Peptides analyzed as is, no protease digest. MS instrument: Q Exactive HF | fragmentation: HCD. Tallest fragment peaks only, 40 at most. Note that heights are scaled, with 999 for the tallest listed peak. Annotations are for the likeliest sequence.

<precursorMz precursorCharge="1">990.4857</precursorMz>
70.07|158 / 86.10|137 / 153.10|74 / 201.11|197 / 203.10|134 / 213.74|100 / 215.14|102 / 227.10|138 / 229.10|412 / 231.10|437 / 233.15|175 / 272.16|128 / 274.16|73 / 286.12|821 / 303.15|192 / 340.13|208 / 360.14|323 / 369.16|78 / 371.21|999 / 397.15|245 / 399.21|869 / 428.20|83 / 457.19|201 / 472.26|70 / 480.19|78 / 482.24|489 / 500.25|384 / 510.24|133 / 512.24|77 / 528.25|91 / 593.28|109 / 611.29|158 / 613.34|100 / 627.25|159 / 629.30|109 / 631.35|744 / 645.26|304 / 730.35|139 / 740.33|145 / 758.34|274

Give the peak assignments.
y2 = 233.15, y6 = 631.35, b2 = 231.10, b3 = 360.14, b4 = 457.19, b6 = 645.26, b7 = 758.34, y2-H2O = 215.14, y6-H2O = 613.34, b6-H2O = 627.25, b7-H2O = 740.33, a2 = 203.10, a7 = 730.35, internal GIT = 272.16, internal PMG = 286.12, internal PMGI = 399.21, internal PMGIT = 500.25, Imm-P = 70.07, Imm-L/I = 86.10

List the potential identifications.
TEEPMGITL, probability 99%